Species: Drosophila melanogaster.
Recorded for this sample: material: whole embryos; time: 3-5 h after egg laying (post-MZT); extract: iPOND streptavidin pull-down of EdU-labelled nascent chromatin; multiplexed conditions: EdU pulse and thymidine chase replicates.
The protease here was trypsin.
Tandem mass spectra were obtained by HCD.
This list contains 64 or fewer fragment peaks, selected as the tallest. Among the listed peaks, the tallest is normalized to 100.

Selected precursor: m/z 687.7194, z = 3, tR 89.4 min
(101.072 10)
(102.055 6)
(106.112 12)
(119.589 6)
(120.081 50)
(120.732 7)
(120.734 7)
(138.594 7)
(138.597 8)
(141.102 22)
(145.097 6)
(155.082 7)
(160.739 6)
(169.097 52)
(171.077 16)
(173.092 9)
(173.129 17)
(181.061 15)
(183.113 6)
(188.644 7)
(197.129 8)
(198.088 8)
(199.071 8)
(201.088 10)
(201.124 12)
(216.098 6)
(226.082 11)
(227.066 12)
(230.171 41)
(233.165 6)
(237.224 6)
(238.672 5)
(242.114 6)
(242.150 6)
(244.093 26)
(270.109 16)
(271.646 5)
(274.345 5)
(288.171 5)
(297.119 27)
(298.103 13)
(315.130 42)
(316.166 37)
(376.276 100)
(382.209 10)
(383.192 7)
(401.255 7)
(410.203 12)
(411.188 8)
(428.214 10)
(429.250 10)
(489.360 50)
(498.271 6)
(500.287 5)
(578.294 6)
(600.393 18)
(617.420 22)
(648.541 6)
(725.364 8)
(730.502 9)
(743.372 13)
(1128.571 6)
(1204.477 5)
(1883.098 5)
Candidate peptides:
1) QDALPAFISTAESLQIK(+229.16) (high)
Molecular formula: C90[13C]4H154N21[15N]O29 | Calculated monoisotopic mass: 2060.1357 Da | Precursor error: +0.3 ppm | Cleavages seen: 8 of 16
Fragment matches: 101.072 = a1 | 102.055 = E immonium | 120.081 = F immonium | 141.102 = int. PA-CO | 145.097 = int. TA-CO | 155.082 = int. TA-H2O | 169.097 = int. PA | 173.092 = int. TA | 173.129 = int. IS-CO | 183.113 = int. IS-H2O | 188.644 = y1^2 | 201.088 = int. AE | 201.124 = int. IS | 216.098 = a2 | 226.082 = b2-H2O | 227.066 = b2-NH3 | 230.171 = intact tag | 242.150 = int. LQ | 244.093 = b2 | 297.119 = b3-H2O | 298.103 = b3-NH3 | 315.130 = b3 | 316.166 = int. PAF | 376.276 = y1 | 410.203 = b4-H2O | 411.188 = b4-NH3 | 428.214 = b4 | 429.250 = int. LPAF | 489.360 = y2 | 578.294 = b6-H2O | 600.393 = y3-NH3 | 617.420 = y3 | 725.364 = b7-H2O | 730.502 = y4 | 743.372 = b7